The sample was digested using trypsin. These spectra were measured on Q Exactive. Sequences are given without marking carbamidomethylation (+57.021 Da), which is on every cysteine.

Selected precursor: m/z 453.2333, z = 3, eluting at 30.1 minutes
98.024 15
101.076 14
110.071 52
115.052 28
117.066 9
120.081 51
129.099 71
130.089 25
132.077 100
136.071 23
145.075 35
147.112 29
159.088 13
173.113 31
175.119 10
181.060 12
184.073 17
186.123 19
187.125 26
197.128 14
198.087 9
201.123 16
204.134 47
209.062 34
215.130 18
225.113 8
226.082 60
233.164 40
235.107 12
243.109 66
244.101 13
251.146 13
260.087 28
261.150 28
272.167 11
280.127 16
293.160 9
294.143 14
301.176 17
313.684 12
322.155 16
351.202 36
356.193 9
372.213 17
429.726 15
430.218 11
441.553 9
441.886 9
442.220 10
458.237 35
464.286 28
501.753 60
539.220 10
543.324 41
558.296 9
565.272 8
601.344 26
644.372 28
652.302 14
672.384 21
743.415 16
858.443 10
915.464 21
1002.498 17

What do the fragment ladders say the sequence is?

The precursor sits at m/z 453.2333 with charge 3+, so the neutral mass is 1356.678 Da.

y ions: C-terminus first, starting mass water plus a proton (19.018):
y1 147.112: +128.094 = K
y2 204.134: +57.022 = G
y3 351.202: +147.068 = F
y4 464.286: +113.084 = L/I
y5 601.344: +137.058 = H
y6 672.384: +71.040 = A
y7 743.415: +71.031 = A
y8 858.443: +115.028 = D
y9 915.464: +57.021 = G
y10 1002.498: +87.034 = S
From the end of the y ladder to the whole peptide (MH+): 355.19 = a gap that this step does not resolve

From a start of one proton (1.007), the b ions read from the N-terminal end:
b2 243.109: +242.102 = a gap that fits N + Q (order open)
b3 356.193: +113.084 = L/I

Putting the steps together: [242.102]LSGDAAHLFGK. This is not a full sequence. Any L could be I.

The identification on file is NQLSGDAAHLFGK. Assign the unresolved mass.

NQ weighs 242.102, for the gap of 242.102.
The whole peptide comes to 1356.679 Da, against 1356.678 measured.

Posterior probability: 0.99
Fragment matches:
110.071 → H immonium
120.081 → F immonium
147.112 → y1
186.123 → y2-H2O
201.123 → internal LS
204.134 → y2
226.082 → b2-NH3
243.109 → b2
260.087 → internal SGD
301.176 → y5++
351.202 → y3
356.193 → b3
372.213 → y7++
429.726 → y8++
458.237 → y9++
464.286 → y4
501.753 → y10++
558.296 → y11++
601.344 → y5
672.384 → y6
743.415 → y7
858.443 → y8
915.464 → y9
1002.498 → y10